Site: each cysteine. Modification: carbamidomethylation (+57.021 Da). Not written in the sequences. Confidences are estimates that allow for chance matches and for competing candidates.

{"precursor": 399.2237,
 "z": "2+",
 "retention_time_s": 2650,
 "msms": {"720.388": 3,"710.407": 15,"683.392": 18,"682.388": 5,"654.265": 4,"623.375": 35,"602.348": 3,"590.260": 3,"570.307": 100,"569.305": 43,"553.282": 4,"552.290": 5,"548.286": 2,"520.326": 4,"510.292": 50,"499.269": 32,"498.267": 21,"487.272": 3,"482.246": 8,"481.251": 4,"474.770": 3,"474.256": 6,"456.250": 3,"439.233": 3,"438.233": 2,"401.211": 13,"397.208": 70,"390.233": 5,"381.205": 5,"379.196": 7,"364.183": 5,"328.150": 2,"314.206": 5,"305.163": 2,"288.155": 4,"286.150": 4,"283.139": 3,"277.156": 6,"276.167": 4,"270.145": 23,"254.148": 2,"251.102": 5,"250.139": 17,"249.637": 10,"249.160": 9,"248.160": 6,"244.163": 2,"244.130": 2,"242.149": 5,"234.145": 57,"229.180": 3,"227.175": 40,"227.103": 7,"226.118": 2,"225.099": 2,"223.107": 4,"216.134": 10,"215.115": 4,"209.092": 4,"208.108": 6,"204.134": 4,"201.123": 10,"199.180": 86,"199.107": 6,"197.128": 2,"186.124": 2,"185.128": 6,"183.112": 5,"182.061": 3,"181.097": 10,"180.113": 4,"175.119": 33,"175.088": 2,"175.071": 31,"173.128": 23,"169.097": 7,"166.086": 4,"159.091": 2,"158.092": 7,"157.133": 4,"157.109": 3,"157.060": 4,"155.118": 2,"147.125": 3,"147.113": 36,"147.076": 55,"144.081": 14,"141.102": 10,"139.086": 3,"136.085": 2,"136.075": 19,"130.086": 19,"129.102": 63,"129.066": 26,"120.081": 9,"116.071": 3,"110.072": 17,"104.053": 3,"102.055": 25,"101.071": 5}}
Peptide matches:
* SSLIYSK 99%
Molecular formula: C36H60N8O12
Monoisotopic mass: 796.4331 Da
Precursor mass error: -0.3 ppm
Backbone bonds with an ion: 6 of 6
From protein: Trehalase (Treh, Q9JLT2)
Protein positions: 150-156
Organism: Mus musculus
Precursor neutral mass: 796.433 Da
Residues the ladder does not order: none
Identified fragments: 129.10 (y_1-H2O+); 130.09 (y_1-NH3+); 136.08 (imm Y); 147.08 (a_2+); 147.11 (y_1+); 157.06 (b_2-H2O+); 175.07 (b_2+); 216.13 (y_2-H2O+); 234.15 (y_2+); 270.15 (b_3-H2O+); 288.16 (b_3+); 314.21 (SLI internal); 379.20 (y_3-H2O+); 397.21 (y_3+); 510.29 (y_4+); 623.38 (y_5+); 710.41 (y_6+)
Probably mixed in: IIAPPER/2 at m/z 398.24, with 175.12 (y_1+); 227.18 (b_2+); 401.21 (y_3+); 498.27 (y_4+); 569.31 (y_5+); 682.39 (y_6+)

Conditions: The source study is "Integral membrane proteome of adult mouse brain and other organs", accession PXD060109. The sample originates from Mus musculus. Conditions of this sample: genotype: wild type; material: kidney; extract: integral membrane fraction (carbonate-extracted); time: adult. Proteins were digested with trypsin.